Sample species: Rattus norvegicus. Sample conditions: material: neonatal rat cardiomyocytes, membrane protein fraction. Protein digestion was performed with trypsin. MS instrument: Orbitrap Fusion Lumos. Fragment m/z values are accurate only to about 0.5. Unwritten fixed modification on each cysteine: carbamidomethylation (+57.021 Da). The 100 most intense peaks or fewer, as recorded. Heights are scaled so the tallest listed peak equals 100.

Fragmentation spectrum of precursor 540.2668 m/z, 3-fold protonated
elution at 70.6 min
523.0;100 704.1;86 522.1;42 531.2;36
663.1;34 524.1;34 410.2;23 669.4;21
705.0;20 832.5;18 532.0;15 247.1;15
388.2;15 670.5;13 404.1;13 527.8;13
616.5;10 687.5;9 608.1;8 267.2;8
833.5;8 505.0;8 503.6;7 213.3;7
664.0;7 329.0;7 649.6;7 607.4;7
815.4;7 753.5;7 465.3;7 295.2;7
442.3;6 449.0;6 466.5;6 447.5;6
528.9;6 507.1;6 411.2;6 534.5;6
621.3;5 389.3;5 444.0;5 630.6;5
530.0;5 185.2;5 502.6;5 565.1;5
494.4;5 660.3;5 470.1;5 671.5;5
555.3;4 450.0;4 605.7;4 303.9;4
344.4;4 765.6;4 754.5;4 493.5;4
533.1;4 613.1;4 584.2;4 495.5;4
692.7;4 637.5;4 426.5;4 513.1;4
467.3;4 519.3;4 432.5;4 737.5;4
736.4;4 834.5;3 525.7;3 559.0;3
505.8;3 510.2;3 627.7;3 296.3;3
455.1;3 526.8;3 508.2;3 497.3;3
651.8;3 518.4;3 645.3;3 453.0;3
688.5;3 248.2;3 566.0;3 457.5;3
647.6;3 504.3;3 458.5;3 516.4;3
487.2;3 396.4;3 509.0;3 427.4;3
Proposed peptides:
1. [-17.0265]-QGIEM[+15.9949]EKVMQELGK: 95%
Modifications: cyclisation to pyroglutamate on the N-terminus and oxidation on M5; Elemental formula: C68H115N17O24S2; Calculated monoisotopic mass: 1617.7742 Da; Mass error: +2.7 ppm; Cleavages seen: 3 of 13; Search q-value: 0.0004; Protein: FERRY endosomal RAB5 effector complex subunit 3 (Ferry3, D4A770); Location: 170-183; Order not fixed by the main ion series: Q1-M5, E6-K7, V8-M9, Q10-K14
Ions assigned: b9²⁺ (523.0), y9²⁺ (531.2), y11²⁺ or b6-H2O (669.4), b6 or y6-H2O (687.5), b7 (815.4)